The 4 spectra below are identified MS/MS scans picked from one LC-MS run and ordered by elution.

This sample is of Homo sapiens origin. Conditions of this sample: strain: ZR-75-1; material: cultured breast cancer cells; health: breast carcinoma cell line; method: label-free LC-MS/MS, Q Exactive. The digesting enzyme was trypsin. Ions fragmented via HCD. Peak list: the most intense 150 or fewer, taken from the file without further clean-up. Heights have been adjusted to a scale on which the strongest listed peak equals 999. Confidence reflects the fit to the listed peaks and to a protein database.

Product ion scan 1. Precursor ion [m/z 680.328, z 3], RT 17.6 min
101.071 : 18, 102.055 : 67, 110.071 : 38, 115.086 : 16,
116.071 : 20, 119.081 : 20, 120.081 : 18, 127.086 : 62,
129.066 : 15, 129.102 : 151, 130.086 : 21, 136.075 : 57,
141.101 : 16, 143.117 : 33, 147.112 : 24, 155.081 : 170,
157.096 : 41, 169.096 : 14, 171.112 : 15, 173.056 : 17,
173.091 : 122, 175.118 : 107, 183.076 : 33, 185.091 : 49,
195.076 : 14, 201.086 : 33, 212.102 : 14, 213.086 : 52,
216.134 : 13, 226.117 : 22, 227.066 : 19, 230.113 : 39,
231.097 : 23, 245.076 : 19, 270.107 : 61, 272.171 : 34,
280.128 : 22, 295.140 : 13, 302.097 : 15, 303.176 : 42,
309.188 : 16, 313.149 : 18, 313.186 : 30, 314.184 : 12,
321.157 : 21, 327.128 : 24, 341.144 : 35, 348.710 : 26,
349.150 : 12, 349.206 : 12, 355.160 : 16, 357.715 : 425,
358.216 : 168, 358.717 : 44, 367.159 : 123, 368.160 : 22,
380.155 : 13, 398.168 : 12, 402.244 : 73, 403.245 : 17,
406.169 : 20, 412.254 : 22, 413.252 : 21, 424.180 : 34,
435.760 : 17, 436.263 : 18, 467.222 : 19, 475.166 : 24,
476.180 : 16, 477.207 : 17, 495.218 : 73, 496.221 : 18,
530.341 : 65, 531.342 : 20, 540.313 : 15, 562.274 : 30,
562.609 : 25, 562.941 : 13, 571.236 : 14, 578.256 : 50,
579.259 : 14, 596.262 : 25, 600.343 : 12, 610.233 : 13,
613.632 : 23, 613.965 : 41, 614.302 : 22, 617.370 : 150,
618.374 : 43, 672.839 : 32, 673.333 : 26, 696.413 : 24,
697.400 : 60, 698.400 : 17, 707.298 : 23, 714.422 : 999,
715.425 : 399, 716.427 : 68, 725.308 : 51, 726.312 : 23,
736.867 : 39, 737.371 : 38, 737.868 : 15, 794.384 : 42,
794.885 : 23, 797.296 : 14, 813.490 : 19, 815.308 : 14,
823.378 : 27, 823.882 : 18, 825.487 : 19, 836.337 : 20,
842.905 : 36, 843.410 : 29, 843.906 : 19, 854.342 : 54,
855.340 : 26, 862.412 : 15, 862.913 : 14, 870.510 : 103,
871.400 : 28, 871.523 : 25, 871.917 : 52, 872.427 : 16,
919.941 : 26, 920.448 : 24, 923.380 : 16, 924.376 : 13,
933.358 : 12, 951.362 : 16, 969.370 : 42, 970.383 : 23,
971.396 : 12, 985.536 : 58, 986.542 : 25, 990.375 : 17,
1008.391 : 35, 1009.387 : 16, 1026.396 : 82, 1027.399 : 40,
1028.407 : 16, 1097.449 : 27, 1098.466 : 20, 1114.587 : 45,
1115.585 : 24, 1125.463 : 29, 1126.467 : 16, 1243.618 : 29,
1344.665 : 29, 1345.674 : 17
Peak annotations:
ion	m/z
y1	175.118
y2	303.176
y3	402.244
y4	530.341
y5	617.370
y5^2	309.188
y6	714.422
y6^2	357.715
y7	813.490
y8	870.510
y8^2	435.760
y9	985.536
y10	1114.587
y11	1243.618
y12	1344.665
y12^2	672.839
y14^2	736.867
y15^2	794.384
y16^2	842.905
y18^2	919.941
y18^3	613.632
b2	201.086
b4	355.160
y5-NH3	600.343
y6-H2O	696.413
y6-NH3	697.400
y6-H2O^2	348.710
y6-NH3^2	349.206
y17-H2O^2	862.412
b2-H2O	183.076
b3-H2O	280.128
a1	102.055
a2	173.091
PG-CO internal	127.086
GA internal	129.066
GV-CO internal	129.102
AP-CO internal	141.101
PG internal	155.081
GV internal	157.096
AP internal	169.096
N[+0.9840]G internal	173.056
PS internal	185.091
GAT-H2O internal	212.102
PN[+0.9840] internal	213.086
SK internal	216.134
APG internal	226.117
ED-H2O internal	227.066
GAT internal	230.113
TE internal	231.097
ED internal	245.076
GPN[+0.9840] internal	270.107
EDG internal	302.097
PSK internal	313.186
GPN[+0.9840]G internal	327.128
PN[+0.9840]GA internal	341.144
PGPN[+0.9840] internal	367.159
VPSK internal	412.254
PGPN[+0.9840]G internal	424.180
TEED internal	475.166
PGPN[+0.9840]GA internal	495.218
PSKVQ internal	540.313
PN[+0.9840]GATE internal	571.236
imm. Q	101.071
y6^2+i	358.216
y6^2+2i	358.717
PGPN[+0.9840] internal+i	368.160
y3+i	403.245
y8^2+i	436.263
PGPN[+0.9840]GA internal+i	496.221
y4+i	531.342
y18^3+i	613.965
y18^3+2i	614.302
y5+i	618.374
y6-NH3+i	698.400
y6+i	715.425
y6+2i	716.427
y14^2+i	737.371
y14^2+2i	737.868
y15^2+i	794.885
y16^2+i	843.410
y16^2+2i	843.906
y17-H2O^2+i	862.913
y18^2+i	920.448
y9+i	986.542
y10+i	1115.585
y12+i	1345.674
Best hit: EAPGPN[+0.9840]GATEEDGVPSKVQR [99%]

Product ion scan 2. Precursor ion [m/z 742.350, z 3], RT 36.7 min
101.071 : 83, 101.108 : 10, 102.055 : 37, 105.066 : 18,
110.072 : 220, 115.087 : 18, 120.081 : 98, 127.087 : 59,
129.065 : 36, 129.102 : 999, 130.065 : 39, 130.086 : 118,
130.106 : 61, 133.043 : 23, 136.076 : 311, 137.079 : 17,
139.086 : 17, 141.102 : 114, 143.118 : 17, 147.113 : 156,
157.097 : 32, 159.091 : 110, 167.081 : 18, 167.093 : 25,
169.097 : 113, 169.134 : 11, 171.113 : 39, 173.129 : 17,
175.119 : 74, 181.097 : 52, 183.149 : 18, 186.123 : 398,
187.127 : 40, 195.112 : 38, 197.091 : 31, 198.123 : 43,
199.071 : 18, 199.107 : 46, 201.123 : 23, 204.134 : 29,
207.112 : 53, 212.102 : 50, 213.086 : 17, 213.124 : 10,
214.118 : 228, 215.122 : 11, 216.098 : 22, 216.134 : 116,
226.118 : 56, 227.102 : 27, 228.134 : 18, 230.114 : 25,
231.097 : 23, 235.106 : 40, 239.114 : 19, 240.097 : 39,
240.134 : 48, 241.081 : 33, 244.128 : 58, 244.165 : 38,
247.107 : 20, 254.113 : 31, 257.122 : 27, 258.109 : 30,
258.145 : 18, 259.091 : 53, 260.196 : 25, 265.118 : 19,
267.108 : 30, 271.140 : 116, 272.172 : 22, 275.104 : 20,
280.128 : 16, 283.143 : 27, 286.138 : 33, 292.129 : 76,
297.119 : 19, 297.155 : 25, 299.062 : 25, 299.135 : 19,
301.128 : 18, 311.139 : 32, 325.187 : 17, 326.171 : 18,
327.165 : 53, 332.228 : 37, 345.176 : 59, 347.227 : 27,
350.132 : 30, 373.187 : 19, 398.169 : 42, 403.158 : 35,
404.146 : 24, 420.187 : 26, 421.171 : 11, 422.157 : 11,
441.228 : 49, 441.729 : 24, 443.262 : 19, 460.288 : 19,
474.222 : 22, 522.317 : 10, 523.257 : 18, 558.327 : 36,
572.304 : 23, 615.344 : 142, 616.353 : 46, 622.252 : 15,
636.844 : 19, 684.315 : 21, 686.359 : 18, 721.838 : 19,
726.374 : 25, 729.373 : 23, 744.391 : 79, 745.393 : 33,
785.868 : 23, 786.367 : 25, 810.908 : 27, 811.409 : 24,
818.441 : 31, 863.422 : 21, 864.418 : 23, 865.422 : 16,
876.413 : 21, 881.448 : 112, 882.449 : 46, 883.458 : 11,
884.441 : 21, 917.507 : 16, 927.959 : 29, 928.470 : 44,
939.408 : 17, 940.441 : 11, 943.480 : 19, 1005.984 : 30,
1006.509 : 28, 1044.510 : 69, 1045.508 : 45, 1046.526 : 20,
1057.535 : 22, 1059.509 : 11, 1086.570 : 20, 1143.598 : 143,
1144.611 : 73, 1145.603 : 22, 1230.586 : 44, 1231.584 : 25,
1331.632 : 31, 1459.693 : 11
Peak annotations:
ion	m/z
y1	147.113
y2	260.196
y3	347.227
y5	558.327
y6	615.344
y7	744.391
y8	881.448
y8^2	441.228
y9	1044.510
y10	1230.586
y11	1331.632
y12	1459.693
y15^2	940.441
b2	216.134
b3	345.176
b4	474.222
b15^2	939.408
y1-H2O	129.102
y1-NH3	130.086
y4-H2O	443.262
y7-H2O	726.374
y8-NH3	864.418
y12-NH3^2	721.838
y13-NH3^2	785.868
b2-H2O	198.123
b2-NH3	199.107
b3-H2O	327.165
PNS internal	299.135
EGPN internal	398.169
EYQ-H2O internal	403.158
EEY-H2O internal	404.146
YQQ internal	420.187
EYQ internal	421.171
EEY internal	422.157
imm. Q	101.071
imm. K	101.108
imm. E	102.055
imm. H	110.072
imm. Y	136.076
imm. W	159.091
y1-H2O+i	130.106
imm. Y+i	137.079
y8^2+i	441.729
y6+i	616.353
y7+i	745.393
y13-NH3^2+i	786.367
y8-NH3+i	865.422
y8+i	882.449
y8+2i	883.458
y9+i	1045.508
y10+i	1231.584
Best hit: SKEEYQQTWYHEGPNSLK selected as M+1 [90%]

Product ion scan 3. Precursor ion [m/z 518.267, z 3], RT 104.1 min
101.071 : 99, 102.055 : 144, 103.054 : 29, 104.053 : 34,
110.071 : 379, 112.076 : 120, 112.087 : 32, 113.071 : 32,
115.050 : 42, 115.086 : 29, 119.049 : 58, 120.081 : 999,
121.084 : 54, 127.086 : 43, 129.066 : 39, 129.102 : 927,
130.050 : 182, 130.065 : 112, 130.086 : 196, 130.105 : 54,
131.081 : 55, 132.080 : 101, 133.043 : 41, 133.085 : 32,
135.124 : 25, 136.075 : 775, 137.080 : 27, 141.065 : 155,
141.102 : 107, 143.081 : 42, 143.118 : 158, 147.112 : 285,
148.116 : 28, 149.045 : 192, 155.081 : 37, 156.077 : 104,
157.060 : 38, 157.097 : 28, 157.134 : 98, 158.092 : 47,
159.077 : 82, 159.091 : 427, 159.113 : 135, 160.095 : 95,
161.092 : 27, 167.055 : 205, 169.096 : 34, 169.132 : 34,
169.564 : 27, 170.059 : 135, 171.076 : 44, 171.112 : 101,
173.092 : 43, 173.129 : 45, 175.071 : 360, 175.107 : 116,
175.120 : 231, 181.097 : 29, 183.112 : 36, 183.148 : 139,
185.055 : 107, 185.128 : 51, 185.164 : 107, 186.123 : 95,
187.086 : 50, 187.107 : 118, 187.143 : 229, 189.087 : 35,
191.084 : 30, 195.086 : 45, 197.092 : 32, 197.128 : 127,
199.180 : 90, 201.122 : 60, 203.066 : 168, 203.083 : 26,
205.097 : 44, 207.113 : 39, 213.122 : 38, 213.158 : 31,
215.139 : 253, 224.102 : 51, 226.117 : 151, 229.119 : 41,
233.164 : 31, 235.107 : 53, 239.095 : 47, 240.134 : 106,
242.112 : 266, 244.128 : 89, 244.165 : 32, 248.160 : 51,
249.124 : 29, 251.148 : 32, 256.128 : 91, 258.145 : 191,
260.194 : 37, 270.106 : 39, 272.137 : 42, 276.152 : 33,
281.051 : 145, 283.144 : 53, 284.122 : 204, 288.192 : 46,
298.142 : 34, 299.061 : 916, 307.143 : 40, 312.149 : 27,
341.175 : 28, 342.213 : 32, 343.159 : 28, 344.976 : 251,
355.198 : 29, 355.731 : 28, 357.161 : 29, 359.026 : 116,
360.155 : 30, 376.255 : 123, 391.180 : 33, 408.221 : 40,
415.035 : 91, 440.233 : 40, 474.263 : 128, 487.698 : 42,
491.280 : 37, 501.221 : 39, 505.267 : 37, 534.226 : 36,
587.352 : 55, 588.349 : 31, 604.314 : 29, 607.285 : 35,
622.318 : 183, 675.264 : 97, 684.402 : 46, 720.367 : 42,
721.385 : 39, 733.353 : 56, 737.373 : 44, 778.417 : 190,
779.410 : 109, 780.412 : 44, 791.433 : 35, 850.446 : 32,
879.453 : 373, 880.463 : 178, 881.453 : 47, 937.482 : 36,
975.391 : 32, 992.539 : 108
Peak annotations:
ion	m/z
y1	147.112
y2	248.160
y3	376.255
y4	491.280
y5	622.318
y6	721.385
y7	778.417
y8	879.453
y8^2	440.233
y9	992.539
b2	203.066
y1-H2O	129.102
y1-NH3	130.086
y5-H2O	604.314
b2-H2O	185.055
b3-H2O	284.122
a2	175.071
imm. M	104.053
y1+i	148.116
y8+i	880.463
Best hit: DSVASTITGVMDKTK [99%]

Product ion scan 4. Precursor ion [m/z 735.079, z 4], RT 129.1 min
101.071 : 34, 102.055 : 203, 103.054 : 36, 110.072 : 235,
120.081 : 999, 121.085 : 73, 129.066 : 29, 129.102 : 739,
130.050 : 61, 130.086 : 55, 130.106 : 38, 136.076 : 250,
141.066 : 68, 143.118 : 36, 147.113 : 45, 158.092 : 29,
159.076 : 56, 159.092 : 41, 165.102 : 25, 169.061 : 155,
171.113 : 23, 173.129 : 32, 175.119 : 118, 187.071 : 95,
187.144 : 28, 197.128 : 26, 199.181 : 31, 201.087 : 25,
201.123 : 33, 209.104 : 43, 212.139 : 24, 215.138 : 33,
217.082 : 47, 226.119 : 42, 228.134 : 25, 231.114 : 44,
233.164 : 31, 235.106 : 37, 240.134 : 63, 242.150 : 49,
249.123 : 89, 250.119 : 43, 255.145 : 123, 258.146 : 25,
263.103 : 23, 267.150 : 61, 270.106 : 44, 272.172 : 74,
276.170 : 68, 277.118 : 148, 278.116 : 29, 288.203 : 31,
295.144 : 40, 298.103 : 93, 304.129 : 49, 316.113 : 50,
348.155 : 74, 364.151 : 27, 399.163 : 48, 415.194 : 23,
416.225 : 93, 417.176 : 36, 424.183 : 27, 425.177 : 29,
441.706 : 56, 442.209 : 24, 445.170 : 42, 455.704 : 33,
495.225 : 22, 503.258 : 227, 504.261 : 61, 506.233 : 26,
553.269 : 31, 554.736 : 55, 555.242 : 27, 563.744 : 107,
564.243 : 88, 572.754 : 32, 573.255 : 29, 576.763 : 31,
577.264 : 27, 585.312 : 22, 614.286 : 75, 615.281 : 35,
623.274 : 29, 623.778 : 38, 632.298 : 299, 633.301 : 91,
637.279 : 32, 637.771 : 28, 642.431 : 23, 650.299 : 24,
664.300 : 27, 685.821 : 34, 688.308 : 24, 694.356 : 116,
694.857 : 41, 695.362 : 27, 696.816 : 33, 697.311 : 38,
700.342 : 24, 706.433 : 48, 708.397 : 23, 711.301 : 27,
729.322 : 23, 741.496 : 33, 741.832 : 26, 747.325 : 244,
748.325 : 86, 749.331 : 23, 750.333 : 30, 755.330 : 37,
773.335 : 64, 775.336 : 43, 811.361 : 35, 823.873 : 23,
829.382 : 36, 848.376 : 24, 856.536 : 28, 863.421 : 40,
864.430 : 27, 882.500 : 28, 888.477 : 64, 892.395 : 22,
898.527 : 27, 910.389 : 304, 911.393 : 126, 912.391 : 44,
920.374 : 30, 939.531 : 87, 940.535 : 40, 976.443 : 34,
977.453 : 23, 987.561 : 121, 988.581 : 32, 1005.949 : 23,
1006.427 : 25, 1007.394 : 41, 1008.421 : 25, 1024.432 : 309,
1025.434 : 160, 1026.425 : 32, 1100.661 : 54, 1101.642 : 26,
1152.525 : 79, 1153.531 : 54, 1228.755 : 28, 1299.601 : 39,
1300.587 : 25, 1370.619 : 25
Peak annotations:
ion	m/z
y1	175.119
y2	272.172
y4	416.225
y5	503.258
y6	632.298
y7	747.325
y8	910.389
y8^2	455.704
y9	1024.432
y10	1152.525
y10^2	576.763
y11	1299.601
y11^2	650.299
y12	1370.619
y12^2	685.821
y13^2	750.333
y14^2	823.873
b2	187.071
b3	316.113
b10^2	572.754
y1-NH3	158.092
y2-NH3	255.145
y6-H2O	614.286
y6-NH3	615.281
y7-H2O	729.322
y9-H2O	1006.427
y9-NH3	1007.394
b2-H2O	169.061
b3-H2O	298.103
b4-H2O	445.170
b9-H2O^2	506.233
b10-H2O^2	563.744
b11-H2O^2	637.279
b11-NH3^2	637.771
b12-NH3^2	711.301
b13-H2O^2	775.336
b17-NH3^2	1005.949
a1	102.055
a2	159.076
EA internal	201.087
AH internal	209.104
TD internal	217.082
DF-CO internal	235.106
EK-H2O internal	240.134
EF-CO internal	249.123
EK internal	258.146
DF internal	263.103
FF-CO internal	267.150
FK internal	276.170
EF internal	277.118
FF internal	295.144
FEA internal	348.155
TDF internal	364.151
FFE internal	424.183
AHTD internal	425.177
FFEA internal	495.225
imm. H	110.072
imm. F	120.081
imm. Y	136.076
imm. F+i	121.085
y5+i	504.261
b10-H2O^2+i	564.243
b10^2+i	573.255
y10^2+i	577.264
y6+i	633.301
y7+i	748.325
y7+2i	749.331
y8+i	911.393
y8+2i	912.391
y9+i	1025.434
y10+i	1153.531
Best hit: EGEFEKAHTDFFEAFKNYDESGSPR [99%]